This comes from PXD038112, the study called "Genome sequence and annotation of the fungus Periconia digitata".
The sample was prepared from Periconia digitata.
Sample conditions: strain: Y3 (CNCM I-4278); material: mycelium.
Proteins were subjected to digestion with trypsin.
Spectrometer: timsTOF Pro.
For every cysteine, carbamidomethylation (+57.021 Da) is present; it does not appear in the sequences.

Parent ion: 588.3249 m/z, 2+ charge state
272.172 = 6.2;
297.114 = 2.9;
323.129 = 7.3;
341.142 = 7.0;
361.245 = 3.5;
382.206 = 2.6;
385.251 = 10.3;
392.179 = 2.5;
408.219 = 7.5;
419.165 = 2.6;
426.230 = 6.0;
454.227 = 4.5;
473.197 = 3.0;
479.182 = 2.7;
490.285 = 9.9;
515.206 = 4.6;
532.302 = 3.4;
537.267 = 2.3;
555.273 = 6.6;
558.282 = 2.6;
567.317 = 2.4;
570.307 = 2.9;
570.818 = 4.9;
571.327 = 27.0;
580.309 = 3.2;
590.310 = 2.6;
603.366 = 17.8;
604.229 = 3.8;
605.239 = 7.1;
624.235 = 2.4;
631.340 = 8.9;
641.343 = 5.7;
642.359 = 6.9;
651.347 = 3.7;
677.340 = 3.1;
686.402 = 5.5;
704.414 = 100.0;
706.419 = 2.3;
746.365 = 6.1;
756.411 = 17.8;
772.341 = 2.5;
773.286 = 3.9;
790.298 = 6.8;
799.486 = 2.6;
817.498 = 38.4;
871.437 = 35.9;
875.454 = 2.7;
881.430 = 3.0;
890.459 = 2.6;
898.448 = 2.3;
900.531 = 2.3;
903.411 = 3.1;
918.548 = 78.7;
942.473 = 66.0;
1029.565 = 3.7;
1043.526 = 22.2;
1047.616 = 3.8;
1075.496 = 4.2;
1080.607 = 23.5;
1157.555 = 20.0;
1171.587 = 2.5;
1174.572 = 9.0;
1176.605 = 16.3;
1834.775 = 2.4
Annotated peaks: y3 at 361.245, y4 at 490.285, y5 at 603.366, y6 at 704.414, y7 at 817.498, y8 at 918.548, y6-H2O at 686.402, y7-H2O at 799.486, y8-H2O at 900.531, b3-H2O at 341.142, b4-H2O at 454.227, b5-H2O at 555.273, b8-H2O at 898.448
Ranking:
#1 EQTITLETLK (prob. 99%)
Modifications: none
Precursor error: -7.9 ppm
Explained intensity: 40%
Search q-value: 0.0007
Stretches of unproven order: E1-Q2, T8-K10